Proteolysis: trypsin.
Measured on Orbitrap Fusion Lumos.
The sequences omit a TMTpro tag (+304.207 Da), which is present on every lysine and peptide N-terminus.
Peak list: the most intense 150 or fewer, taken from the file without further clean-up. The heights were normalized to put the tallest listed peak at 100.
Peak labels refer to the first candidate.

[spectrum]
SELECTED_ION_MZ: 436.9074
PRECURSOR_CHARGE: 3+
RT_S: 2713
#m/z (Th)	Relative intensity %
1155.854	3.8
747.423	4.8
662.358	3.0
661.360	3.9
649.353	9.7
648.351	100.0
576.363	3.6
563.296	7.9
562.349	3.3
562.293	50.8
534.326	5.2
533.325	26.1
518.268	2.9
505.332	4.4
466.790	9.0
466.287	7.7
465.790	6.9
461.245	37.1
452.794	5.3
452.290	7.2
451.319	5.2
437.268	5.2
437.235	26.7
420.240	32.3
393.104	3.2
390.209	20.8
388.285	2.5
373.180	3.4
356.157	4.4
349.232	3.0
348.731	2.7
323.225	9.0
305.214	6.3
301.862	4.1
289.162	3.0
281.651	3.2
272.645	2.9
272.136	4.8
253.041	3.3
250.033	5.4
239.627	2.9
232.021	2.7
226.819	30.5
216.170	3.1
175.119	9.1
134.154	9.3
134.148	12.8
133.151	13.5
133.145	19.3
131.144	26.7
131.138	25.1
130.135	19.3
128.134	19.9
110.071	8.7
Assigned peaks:
128.13	tag reporter
130.14	tag reporter
131.14	tag reporter
131.14	tag reporter
133.15	tag reporter
133.15	tag reporter
134.15	tag reporter
134.15	tag reporter
175.12	y1
272.14	y2-NH3
272.65	y5-H2O++
281.65	y5++
289.16	y2
305.21	whole tag
373.18	y3-NH3
390.21	y3
420.24	b1
461.25	y4
505.33	a2
533.33	b2
534.33	b2 isotope
562.29	y5
563.30	y5 isotope
648.35	b3
649.35	b3 isotope
661.36	y6
662.36	y6 isotope
747.42	b4
Peptide call: DLDVTATNR (0.99)
PTMs: only the fixed ones | Molecular formula: C48[13C]7H94N14[15N]2O20 | Precursor error: -0.2 ppm | Share of listed intensity explained: 74% | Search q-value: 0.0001 | Precursor neutral mass: 1307.700 Da | Residues whose order the peaks leave open: none